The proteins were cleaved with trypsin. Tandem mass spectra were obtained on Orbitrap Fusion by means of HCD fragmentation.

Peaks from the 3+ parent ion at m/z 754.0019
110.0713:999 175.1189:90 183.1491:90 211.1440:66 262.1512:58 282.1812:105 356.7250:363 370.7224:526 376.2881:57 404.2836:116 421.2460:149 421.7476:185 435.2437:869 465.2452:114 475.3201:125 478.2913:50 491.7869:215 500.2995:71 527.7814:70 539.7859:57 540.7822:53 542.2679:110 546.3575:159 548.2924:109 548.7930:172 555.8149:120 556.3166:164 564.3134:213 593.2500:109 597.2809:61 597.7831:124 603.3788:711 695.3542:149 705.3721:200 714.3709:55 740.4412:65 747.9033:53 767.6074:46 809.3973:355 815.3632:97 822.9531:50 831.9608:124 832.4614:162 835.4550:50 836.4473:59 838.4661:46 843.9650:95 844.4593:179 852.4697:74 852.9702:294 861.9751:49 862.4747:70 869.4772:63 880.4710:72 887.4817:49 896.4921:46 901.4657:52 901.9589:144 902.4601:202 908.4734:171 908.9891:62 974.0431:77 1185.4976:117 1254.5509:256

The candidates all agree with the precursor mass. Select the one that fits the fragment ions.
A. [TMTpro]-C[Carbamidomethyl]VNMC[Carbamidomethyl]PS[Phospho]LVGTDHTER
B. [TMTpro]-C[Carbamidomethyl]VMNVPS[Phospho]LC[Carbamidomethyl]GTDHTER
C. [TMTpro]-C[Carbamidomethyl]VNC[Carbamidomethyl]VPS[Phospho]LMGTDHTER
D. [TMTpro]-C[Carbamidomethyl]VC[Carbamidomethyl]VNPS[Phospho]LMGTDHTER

Chosen: B ([TMTpro]-C[Carbamidomethyl]VMNVPS[Phospho]LC[Carbamidomethyl]GTDHTER).

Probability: 0.90
Alternatives: [TMTpro]-C[Carbamidomethyl]VMNVPSLC[Carbamidomethyl]GT[Phospho]DHTER (0.10)
Peaks accounted for, taking the likeliest candidate:
110.0713	imm(H)
175.1189	y1
465.2452	b1
542.2679	y4
564.3134	b2
695.3542	b3
809.3973	b4
815.3632	y7
880.4710	a5
908.4734	b5
1254.5509	y11-H3PO4